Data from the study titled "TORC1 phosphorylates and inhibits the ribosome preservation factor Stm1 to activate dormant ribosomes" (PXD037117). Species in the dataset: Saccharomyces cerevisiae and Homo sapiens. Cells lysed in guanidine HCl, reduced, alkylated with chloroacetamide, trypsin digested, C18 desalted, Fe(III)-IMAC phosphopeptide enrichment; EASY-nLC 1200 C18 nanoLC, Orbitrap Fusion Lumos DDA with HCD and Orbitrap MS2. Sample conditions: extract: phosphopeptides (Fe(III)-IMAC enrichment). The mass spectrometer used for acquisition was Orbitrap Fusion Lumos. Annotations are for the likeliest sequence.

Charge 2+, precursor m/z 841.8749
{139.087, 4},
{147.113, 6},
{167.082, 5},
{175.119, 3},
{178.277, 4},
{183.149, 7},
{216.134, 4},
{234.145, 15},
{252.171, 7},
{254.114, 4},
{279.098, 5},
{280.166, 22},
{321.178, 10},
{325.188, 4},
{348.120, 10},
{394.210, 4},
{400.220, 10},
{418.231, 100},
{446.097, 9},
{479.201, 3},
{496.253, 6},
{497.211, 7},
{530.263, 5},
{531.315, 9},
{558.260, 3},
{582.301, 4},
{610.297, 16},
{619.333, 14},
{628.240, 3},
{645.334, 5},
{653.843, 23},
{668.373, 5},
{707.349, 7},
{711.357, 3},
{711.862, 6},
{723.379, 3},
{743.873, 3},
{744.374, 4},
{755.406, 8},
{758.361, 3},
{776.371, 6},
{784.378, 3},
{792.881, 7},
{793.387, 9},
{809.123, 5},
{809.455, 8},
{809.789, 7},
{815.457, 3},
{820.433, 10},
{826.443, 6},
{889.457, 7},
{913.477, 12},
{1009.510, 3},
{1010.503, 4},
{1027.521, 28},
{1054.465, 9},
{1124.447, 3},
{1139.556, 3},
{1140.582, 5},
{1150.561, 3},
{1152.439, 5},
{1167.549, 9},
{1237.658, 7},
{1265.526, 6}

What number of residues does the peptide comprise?
It has 15 residues.

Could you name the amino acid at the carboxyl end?
Lysine, symbol K.

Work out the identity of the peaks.
418.231: y4
1027.521: y10
653.843: y13-H3PO4 2+
234.145: y2
619.333: y12 2+
913.477: y9
400.220: y4-H2O
321.178: y3
348.120: b3-H3PO4
1054.465: b10-H3PO4
1167.549: b11-H3PO4
531.315: y5
793.387: prec-H3PO4 2+ isotope
446.097: b3
755.406: y7
792.881: prec-H3PO4 2+
1237.658: y12
826.443: y8
147.113: y1
1265.526: b11
1152.439: b10
668.373: y6
279.098: b2
216.134: y2-H2O
325.188: int(PIN)
1124.447: a10
558.260: b5-H3PO4
711.357: y14-H3PO4 2+
1009.510: y10-H2O

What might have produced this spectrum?
YDS(ph)PINSASHIPSSK, probability 0.99

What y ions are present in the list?
y1, y2, y3, y4, y5, y6, y7, y8, y9, y10 and y12.